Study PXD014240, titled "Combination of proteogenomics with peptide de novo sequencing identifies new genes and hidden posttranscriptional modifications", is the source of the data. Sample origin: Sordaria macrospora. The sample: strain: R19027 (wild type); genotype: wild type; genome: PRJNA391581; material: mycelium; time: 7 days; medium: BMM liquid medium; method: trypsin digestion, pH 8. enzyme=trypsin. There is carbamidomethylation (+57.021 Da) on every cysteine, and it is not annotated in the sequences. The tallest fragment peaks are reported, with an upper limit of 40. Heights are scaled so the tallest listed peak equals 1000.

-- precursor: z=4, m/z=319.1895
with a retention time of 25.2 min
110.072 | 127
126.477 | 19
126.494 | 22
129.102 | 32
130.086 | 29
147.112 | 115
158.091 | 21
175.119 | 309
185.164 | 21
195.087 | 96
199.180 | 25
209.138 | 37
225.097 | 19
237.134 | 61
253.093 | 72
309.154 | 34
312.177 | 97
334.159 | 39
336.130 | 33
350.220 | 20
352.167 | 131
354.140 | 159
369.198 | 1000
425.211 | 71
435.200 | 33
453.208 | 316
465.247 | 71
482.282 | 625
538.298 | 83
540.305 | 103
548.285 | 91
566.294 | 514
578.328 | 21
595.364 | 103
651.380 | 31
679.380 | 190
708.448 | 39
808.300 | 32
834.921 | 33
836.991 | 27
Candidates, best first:
1) ITDHVLIIGHR, secure
PTMs: none | Formula: C57H96N18O15 | Mass error: -1.1 ppm | Share of listed intensity explained: 87% | Bonds covered: 6 of 10 | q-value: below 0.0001 | Protein: 6-phosphofructo-2-kinase domain-containing protein (SMACR_02421, A0A8S8ZI60) | Organism: Sordaria macrospora | Neutral mass: 1272.729 Da | Order not fixed by the main ion series: I1-V5
Explained peaks:
110.072 | 127 imm(H)
126.477 | 19 unknown
126.494 | 22 unknown
129.102 | 32 unknown
130.086 | 29 unknown
147.112 | 115 unknown
158.091 | 21 y1-NH3
175.119 | 309 y1
185.164 | 21 unknown
195.087 | 96 internal-GH
199.180 | 25 unknown
209.138 | 37 internal-HV-CO
225.097 | 19 internal-DH-CO
237.134 | 61 internal-HV
253.093 | 72 internal-DH
309.154 | 34 unknown
312.177 | 97 y2
334.159 | 39 unknown
336.130 | 33 internal-TDH-H2O
350.220 | 20 internal-HVL
352.167 | 131 y3-NH3
354.140 | 159 internal-TDH
369.198 | 1000 y3
425.211 | 71 unknown
435.200 | 33 unknown
453.208 | 316 internal-TDHV
465.247 | 71 internal-DHVL
482.282 | 625 y4
538.298 | 83 a5
540.305 | 103 unknown
548.285 | 91 b5-H2O
566.294 | 514 b5
578.328 | 21 unknown
595.364 | 103 y5
651.380 | 31 a6
679.380 | 190 b6
708.448 | 39 y6
808.300 | 32 unknown
834.921 | 33 unknown
836.991 | 27 unknown